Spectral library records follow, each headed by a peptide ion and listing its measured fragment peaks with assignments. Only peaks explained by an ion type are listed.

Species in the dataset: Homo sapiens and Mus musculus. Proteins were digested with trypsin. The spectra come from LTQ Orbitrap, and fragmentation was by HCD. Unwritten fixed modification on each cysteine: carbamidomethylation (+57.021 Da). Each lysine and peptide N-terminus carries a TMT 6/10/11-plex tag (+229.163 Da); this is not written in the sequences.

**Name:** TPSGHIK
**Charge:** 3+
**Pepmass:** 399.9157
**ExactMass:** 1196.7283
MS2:
  110.071/10000 (imm(H))
  167.092/575 (int. GH-28)
  195.087/395 (int. GH)
  230.170/5854 (tag ion)
  303.223/1259 (a1)
  313.713/475 (y3^2+)
  331.218/5107 (b1)
  376.276/9272 (y1)
  487.308/828 (a3)
  489.360/4065 (y2)
  497.292/410 (b3-18)
  515.303/2024 (b3)
  544.329/1688 (a4)
  554.314/640 (b4-18)
  572.324/5063 (b4)
  681.388/429 (a5)
  709.383/316 (b5)
Certainty: 0.99

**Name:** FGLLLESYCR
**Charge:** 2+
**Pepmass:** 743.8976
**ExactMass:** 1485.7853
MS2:
  120.081/1257 (imm(F))
  136.075/1327 (imm(Y))
  175.119/1761 (y1)
  230.170/10000 (tag ion)
  318.122/1471 (y2-17)
  349.243/1625 (a1)
  377.238/2510 (b1)
  434.260/1379 (b2)
  519.349/961 (a3)
  547.343/2942 (b3)
  585.244/1864 (y4)
  660.427/3381 (b4)
  773.512/1654 (b5)
  827.370/657 (y6)
  902.554/1365 (b6)
  940.454/790 (y7)
  989.587/778 (b7)
  1110.559/1582 (y9)
Certainty: 0.99

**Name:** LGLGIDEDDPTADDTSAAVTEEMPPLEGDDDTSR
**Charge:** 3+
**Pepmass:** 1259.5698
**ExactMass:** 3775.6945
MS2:
  171.112/769 (int. GL)
  175.118/1680 (y1)
  213.086/881 (int. DP)
  230.170/3171 (tag ion)
  343.254/1154 (b1)
  363.198/2183 (y3)
  385.171/1160 (int. DPTA)
  400.275/844 (b2)
  437.238/811 (int. PPLE)
  478.224/1617 (y4)
  500.198/1023 (int. PTADD)
  513.359/2069 (b3)
  570.380/1661 (b4)
  593.250/1636 (y5)
  601.269/1044 (y11^2+)
  683.463/2416 (b5)
  765.298/1475 (y7)
  798.490/3826 (b6)
  894.341/1141 (y8)
  927.533/1444 (b7)
  1007.424/1107 (y9)
  1042.558/3987 (b8)
  1104.477/1418 (y10)
  1157.586/10000 (b9)
  1183.521/937 (y11-18)
  1201.530/6445 (y11)
  1332.568/1158 (y12)
  1355.681/1183 (b11)
  1691.696/748 (y15)
Certainty: 0.99

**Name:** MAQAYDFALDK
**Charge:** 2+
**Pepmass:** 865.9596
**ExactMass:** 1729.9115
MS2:
  120.080/1482 (imm(F))
  200.102/497 (int. AQ)
  230.170/10000 (tag ion)
  333.215/1906 (a1)
  361.210/3123 (b1)
  376.275/5483 (y1)
  404.252/732 (a2)
  432.247/2439 (b2)
  491.302/1164 (y2)
  532.310/869 (a3)
  560.305/3364 (b3)
  603.347/670 (a4)
  604.385/898 (y3)
  631.342/1853 (b4)
  675.422/801 (y4)
  766.409/437 (a5)
  794.404/658 (b5)
  822.490/1078 (y5)
  909.431/2622 (b6)
  910.434/2629 (b6 isotope)
  937.516/499 (y6)
  938.519/583 (y6 isotope)
  1056.499/603 (b7)
Certainty: 0.99

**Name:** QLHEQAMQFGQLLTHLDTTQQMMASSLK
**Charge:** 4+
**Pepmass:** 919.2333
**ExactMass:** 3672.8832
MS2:
  110.071/1902 (imm(H))
  230.170/3076 (tag ion)
  239.114/1217 (int. TH)
  251.150/832 (int. LH)
  304.690/1760 (b3^2+)
  333.156/698 (int. QFG)
  352.198/1068 (int. LTH)
  358.229/2091 (b1)
  366.177/708 (int. HLD)
  369.211/2922 (b4^2+)
  376.276/6421 (y1)
  433.240/8203 (b5^2+)
  467.225/814 (int. THLD)
  468.759/10000 (b6^2+)
  471.314/2722 (b2)
  489.361/3213 (y2)
  534.279/1942 (b7^2+)
  576.393/3608 (y3)
  580.377/775 (a3)
  598.308/3477 (b8^2+)
  608.373/2625 (b3)
  663.425/5894 (y4)
  671.843/1033 (b9^2+)
  700.354/965 (b10^2+)
  734.462/4985 (y5)
  737.415/2759 (b4)
  764.384/1968 (b11^2+)
  820.925/1106 (b12^2+)
  865.499/2576 (y6)
  936.511/2084 (b6)
  996.540/1333 (y7)
  1067.552/1715 (b7)
  1110.576/815 (b17^2+)
  1195.610/1133 (b8)
Certainty: 0.90